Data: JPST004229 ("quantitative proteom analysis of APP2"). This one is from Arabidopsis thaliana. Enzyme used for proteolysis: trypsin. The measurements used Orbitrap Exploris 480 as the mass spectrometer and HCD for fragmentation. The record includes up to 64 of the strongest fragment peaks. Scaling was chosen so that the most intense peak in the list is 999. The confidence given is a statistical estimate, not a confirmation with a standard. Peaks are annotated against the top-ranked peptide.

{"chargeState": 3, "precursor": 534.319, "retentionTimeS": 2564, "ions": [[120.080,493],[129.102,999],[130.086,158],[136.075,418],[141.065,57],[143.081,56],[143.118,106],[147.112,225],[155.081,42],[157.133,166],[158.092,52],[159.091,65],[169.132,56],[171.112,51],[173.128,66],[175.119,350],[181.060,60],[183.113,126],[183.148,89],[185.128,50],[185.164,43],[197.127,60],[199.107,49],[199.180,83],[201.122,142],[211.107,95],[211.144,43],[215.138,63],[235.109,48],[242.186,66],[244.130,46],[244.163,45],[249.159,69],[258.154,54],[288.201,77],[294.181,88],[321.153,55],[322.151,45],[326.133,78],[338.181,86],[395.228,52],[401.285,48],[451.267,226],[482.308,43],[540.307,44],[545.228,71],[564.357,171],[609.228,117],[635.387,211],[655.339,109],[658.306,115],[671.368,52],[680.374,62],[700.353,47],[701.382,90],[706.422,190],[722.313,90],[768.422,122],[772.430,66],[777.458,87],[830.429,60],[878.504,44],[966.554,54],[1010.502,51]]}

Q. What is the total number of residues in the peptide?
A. The peptide has 15 residues.

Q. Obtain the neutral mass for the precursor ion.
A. Take the m/z, subtract 1.00728, multiply what remains by 3, and you get 1599.935 Da.

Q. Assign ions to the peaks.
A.
ion	m/z
imm Y	136.075
y1-NH3+	158.092
y1+	175.119
b2+	242.186
internal TAA	244.130
internal PPV	294.181
y2-NH3+	321.153
y2+	338.181
internal PPVT	395.228
y3+	451.267
y4+	564.357
y5+	635.387
y13-H2O++	671.368
y13++	680.374
y6+	706.422
y7+	777.458
y8+	878.504
b10+	966.554

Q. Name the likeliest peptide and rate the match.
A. LKPPVTSTAAAIIYR - 99%

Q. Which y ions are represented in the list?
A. y1, y2, y3, y4, y5, y6, y7, y8 and y13.

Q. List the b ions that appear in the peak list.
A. b2 and b10.

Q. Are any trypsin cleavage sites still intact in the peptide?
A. Missed sites: 0.

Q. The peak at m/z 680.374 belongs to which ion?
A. At m/z 680.374: y13++, corresponding to the last 13 residues (PPVTSTAAAIIYR), charge 2+.